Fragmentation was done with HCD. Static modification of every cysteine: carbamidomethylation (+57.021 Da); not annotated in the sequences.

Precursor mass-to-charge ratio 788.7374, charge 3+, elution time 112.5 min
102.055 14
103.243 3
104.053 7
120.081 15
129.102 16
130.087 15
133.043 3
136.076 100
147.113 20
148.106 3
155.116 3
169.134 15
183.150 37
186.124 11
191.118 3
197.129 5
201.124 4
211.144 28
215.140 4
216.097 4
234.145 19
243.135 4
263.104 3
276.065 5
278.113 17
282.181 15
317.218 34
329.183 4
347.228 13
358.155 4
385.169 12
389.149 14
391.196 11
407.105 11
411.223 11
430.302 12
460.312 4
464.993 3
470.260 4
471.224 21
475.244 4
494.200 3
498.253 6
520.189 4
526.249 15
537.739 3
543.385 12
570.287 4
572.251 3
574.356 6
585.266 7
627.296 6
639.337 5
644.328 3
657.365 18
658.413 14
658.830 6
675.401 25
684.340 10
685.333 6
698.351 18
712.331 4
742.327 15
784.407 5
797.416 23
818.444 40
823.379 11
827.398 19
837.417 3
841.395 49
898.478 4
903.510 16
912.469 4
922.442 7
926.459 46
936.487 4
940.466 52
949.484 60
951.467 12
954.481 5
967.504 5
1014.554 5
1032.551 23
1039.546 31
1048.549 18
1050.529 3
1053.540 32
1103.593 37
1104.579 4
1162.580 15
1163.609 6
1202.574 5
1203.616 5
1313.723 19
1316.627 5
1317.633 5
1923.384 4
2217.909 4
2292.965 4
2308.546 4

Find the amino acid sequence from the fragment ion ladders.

The precursor sits at m/z 788.7374 with charge 3+, so the neutral mass is 2363.190 Da.

The y-ion series, read from the C-terminus, with a start of 19.018 (water plus a proton):
y1 147.113: +128.095 = K
y3 317.218: +170.105 = a mass that would fit A + V, or G + L/I
y4 430.302: +113.084 = L/I
y5 543.385: +113.083 = L/I
y6 658.413: +115.028 = D
y7 818.444: +160.031 = C(+57.02)
y8 949.484: +131.040 = M
y9 1048.549: +99.065 = V
y10 1162.580: +114.031 = N
What is left from the last y ion to MH+: 1201.62 = a gap (residues unknown)

We read the b series from the N-terminus, starting from a proton (1.007):
b2 197.129: +196.122 = a mass that would fit P + V
b 570.287: +373.158 = a gap (residues unknown)
b 684.340: +114.053 = N
b 797.416: +113.076 = L/I
b 926.459: +129.043 = E
b 1039.546: +113.087 = L/I

Joining the ladders at b 1039.546 and y 1162.580: 163.08 = Y

From these steps alone: (196.122 Da)(373.158 Da)NLELYNVMCDLL(170.105 Da)K. Read L as L or I.

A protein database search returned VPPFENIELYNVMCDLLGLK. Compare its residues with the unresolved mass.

Gap 196.122 -> VP (196.121)
Gap 373.158 -> PFE (373.164)
Gap 170.105 -> GL (170.106)
Whole peptide: calculated 2363.191 Da, measured 2363.190.

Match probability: 99%
Identified fragments: 147.113 y1; 317.218 y3; 430.302 y4; 543.385 y5; 658.413 y6; 818.444 y7; 949.484 y8; 475.244 y8²⁺; 1048.549 y9; 1162.580 y10; 784.407 y13²⁺; 197.129 b2; 570.287 b5; 684.340 b6; 797.416 b7; 926.459 b8; 1039.546 b9; 129.102 y1-H2O; 130.087 y1-NH3; 169.134 a2; 389.149 int CDL; 391.196 int LYN; 407.105 int MCD; 470.260 int NIEL; 471.224 int PPFE; 520.189 int MCDL; 585.266 int PPFEN; 698.351 int PPFENI; 102.055 E immonium; 104.053 M immonium; 120.081 F immonium; 133.043 C(cam) immonium; 136.076 Y immonium